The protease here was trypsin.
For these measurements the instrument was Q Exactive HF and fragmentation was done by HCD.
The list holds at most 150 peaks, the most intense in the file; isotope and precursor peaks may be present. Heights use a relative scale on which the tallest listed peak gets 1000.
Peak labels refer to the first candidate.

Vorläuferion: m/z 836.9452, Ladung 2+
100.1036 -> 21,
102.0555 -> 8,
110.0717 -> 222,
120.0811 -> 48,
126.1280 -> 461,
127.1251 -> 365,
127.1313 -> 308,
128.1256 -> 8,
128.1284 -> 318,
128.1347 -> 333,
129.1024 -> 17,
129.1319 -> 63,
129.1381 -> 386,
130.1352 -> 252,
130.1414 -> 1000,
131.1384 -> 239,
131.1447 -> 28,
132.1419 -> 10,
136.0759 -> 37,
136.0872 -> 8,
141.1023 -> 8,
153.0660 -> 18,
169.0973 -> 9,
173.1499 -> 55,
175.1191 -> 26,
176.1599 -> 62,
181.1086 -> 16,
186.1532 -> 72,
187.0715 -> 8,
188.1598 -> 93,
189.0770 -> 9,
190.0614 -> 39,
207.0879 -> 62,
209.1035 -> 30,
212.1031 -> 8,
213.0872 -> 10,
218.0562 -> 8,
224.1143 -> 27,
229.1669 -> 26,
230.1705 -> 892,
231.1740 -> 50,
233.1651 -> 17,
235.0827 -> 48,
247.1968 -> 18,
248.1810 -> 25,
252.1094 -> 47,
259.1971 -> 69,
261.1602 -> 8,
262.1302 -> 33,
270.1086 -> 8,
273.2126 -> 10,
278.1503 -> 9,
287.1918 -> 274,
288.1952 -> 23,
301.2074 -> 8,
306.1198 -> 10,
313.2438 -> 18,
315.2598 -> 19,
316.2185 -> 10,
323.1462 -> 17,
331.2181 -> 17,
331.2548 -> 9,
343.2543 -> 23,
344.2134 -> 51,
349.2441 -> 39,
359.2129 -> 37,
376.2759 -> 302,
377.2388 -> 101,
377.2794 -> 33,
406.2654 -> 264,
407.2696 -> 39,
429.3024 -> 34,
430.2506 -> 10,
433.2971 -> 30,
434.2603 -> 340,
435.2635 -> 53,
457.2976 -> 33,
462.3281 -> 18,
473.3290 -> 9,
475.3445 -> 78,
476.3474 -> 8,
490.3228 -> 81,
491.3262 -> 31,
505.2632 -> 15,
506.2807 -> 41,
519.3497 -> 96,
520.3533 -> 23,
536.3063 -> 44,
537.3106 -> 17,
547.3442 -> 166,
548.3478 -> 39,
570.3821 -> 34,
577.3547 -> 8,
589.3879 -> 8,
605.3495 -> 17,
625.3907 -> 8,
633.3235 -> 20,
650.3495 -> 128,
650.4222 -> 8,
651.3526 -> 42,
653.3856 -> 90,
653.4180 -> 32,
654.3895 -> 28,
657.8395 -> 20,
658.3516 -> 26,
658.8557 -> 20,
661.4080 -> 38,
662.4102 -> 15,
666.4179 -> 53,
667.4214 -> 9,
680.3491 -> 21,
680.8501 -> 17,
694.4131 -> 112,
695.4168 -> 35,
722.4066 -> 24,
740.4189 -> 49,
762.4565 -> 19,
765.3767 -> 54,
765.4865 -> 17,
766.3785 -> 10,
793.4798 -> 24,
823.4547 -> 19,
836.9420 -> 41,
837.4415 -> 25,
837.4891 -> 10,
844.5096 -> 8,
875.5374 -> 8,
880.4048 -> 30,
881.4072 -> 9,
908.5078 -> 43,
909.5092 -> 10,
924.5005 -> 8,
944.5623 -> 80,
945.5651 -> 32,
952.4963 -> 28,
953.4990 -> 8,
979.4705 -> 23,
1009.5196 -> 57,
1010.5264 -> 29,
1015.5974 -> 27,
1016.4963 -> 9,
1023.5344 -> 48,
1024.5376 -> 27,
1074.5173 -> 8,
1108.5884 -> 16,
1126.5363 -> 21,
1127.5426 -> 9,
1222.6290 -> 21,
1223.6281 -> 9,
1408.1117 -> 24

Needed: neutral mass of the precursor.
Take the m/z, subtract 1.00728, multiply what remains by 2, and you get 1671.876 Da.

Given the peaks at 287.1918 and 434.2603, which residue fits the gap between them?
The observed gap, 147.0685, agrees with the residue mass of phenylalanine (F), 147.0684.

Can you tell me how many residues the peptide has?
The peptide is 10 residues long.

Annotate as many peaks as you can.
376.2759 -> y1, 536.3063 -> y2, 650.3495 -> y3, 765.3767 -> y4, 880.4048 -> y5, 979.4705 -> y6, 1126.5363 -> y7, 287.1918 -> b1, 434.2603 -> b2, 547.3442 -> b3, 694.4131 -> b4, 793.4798 -> b5, 908.5078 -> b6, 1023.5344 -> b7, 633.3235 -> y3-17, 259.1971 -> a1, 406.2654 -> a2, 519.3497 -> a3, 666.4179 -> a4, 765.4865 -> a5, 836.9420 -> prec^2, 120.0811 -> imm F, 230.1705 -> whole tag, 126.1280 -> reporter, 127.1251 -> reporter, 127.1313 -> reporter, 128.1256 -> reporter, 128.1284 -> reporter, 128.1347 -> reporter, 129.1319 -> reporter, 129.1381 -> reporter, 130.1352 -> reporter, 130.1414 -> reporter, 131.1384 -> reporter, 131.1447 -> reporter, 132.1419 -> reporter+i, 231.1740 -> whole tag+i, 288.1952 -> b1+i, 377.2794 -> y1+i, 407.2696 -> a2+i, 435.2635 -> b2+i, 520.3533 -> a3+i, 537.3106 -> y2+i, 548.3478 -> b3+i, 651.3526 -> y3+i, 667.4214 -> a4+i, 695.4168 -> b4+i, 766.3785 -> y4+i, 837.4415 -> prec^2+i, 881.4072 -> y5+i, 909.5092 -> b6+i, 1024.5376 -> b7+i, 1127.5426 -> y7+i

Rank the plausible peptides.
[TMT6plex]-GFIFVDDNC[Carbamidomethyl]K[TMT6plex] (prob. 0.99)

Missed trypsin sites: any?
None present.

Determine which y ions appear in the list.
y1, y2, y3, y4, y5, y6 and y7.

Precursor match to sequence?
Calc. m/z 836.9421, error +3.7 ppm.